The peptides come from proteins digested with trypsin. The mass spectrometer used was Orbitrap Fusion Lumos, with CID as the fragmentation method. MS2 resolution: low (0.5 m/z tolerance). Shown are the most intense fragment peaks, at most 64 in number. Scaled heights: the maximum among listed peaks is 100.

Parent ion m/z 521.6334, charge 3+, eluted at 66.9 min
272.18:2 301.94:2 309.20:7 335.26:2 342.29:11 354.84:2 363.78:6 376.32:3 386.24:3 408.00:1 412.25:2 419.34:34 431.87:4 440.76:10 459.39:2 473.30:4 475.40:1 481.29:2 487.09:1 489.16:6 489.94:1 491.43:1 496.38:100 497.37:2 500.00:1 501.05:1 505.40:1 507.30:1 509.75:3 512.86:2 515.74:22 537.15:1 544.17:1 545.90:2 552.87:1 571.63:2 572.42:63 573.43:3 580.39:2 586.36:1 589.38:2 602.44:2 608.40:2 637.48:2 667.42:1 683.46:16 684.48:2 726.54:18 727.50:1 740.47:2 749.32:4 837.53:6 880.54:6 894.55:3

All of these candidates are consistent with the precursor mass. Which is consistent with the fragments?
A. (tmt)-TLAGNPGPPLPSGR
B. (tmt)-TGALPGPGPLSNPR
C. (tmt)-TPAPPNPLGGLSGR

B, sequence (tmt)-TGALPGPGPLSNPR. Number of matched b and y ions: 3 for A, 16 for B and 3 for C.

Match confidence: 99%
Assignments:
- 342.29: y6++
- 386.24: y3
- 412.25: b7++
- 419.34: y8++
- 431.87: b8-H2O++
- 440.76: b8++
- 459.39: b3
- 473.30: y4
- 496.38: y10++
- 515.74: prec-H2O+++
- 572.42: b4
- 573.43: b4 isotope
- 589.38: b11++
- 683.46: y6
- 684.48: y6 isotope
- 726.54: b6
- 727.50: b6 isotope
- 740.47: y7
- 837.53: y8
- 880.54: b8
- 894.55: y9